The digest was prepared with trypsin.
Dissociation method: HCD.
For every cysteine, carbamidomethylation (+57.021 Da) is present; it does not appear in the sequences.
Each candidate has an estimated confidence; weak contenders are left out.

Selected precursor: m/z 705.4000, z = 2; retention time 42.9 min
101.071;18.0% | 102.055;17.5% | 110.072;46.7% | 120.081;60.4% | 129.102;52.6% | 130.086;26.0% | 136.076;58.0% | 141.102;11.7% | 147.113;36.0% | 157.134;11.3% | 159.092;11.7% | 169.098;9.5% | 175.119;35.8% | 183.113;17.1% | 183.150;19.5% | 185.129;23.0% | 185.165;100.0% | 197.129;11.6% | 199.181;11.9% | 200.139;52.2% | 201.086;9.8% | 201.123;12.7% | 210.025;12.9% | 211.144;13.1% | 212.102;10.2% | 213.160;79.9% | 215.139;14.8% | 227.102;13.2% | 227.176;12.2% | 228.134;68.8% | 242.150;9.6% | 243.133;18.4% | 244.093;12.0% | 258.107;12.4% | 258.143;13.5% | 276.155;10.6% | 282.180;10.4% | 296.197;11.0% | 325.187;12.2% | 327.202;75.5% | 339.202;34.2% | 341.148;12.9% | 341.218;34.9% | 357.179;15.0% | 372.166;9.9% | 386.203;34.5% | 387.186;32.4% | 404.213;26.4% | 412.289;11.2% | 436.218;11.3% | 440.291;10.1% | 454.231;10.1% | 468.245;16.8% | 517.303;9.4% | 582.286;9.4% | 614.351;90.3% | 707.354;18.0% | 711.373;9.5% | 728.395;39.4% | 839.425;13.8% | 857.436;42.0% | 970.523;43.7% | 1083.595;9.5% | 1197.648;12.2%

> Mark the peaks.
[(147.113, "y1"), (276.155, "y2"), (404.213, "y3"), (517.303, "y4"), (614.351, "y5"), (728.395, "y6"), (857.436, "y7"), (970.523, "y8"), (1083.595, "y9"), (1197.648, "y10"), (213.160, "b2"), (327.202, "b3"), (440.291, "b4"), (129.102, "y1-H2O"), (130.086, "y1-NH3"), (258.143, "y2-H2O"), (386.203, "y3-H2O"), (387.186, "y3-NH3"), (711.373, "y6-NH3"), (839.425, "y7-H2O"), (185.165, "a2"), (412.289, "a4"), (183.150, "int. PI-CO"), (199.181, "int. LL-CO"), (200.139, "int. LN-CO"), (211.144, "int. PI"), (212.102, "int. NP"), (215.139, "int. LE-CO"), (227.176, "int. LL"), (228.134, "int. LN"), (242.150, "int. IQ"), (243.133, "int. LE"), (244.093, "int. EN"), (258.107, "int. QE"), (325.187, "int. NPI"), (339.202, "int. PIQ"), (341.148, "int. ENP"), (341.218, "int. LNL"), (357.179, "int. LEN"), (454.231, "int. LENP"), (468.245, "int. PIQE"), (101.071, "immonium Q"), (102.055, "immonium E")]

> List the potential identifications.
VLNLLENPIQEK
Chance of being right: 0.90

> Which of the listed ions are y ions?
y1, y2, y3, y4, y5, y6, y7, y8, y9 and y10.

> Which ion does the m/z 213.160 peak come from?
The ion at m/z 213.160 is b2, corresponding to the first 2 residues (VL), charge 1+.

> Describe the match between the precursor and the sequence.
The calculated m/z is 705.4036, so the error is -5.1 ppm.

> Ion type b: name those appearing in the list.
b2, b3 and b4.